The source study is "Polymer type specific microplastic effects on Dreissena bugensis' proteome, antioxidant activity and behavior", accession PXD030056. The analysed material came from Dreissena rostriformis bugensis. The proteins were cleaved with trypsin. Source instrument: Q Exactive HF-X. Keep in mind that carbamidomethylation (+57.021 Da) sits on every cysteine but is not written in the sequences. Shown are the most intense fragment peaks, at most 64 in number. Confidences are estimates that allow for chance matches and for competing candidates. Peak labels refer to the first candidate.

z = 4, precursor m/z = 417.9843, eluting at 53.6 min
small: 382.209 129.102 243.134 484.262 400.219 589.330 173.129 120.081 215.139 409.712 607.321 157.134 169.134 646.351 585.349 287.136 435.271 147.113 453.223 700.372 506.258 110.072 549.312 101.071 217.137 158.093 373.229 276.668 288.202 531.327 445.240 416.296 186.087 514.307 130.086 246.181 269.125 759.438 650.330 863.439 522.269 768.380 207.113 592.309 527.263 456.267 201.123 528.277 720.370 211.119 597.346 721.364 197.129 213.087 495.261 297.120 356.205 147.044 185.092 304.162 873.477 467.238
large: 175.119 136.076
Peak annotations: 101.071 (Imm-Q), 158.093 (y1-NH3), 175.119 (y1), 211.119 (b2-NH3), 356.205 (b3), 416.296 (y3), 456.267 (a4), 467.238 (b4-NH3), 484.262 (b4), 528.277 (y9-NH3^2+), 531.327 (y4), 597.346 (b5), 646.351 (y5), 759.438 (y6), 873.477 (y7)
Candidate peptides:
1. ARQQLQANLDDLKR (secure)
Mods: none | Formula: C69H121N25O23 | Calculated monoisotopic mass: 1667.9067 Da | Matched intensity: 32% | Bonds covered: 9 of 13 | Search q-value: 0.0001 | Source protein: Paramyosin (DPMN_112278, A0A9D4QQI0) | Location: 226-239 | Neutral mass: 1667.908 Da | Order not fixed by the main ion series: A1-Q3, Q6-A7, L12-K13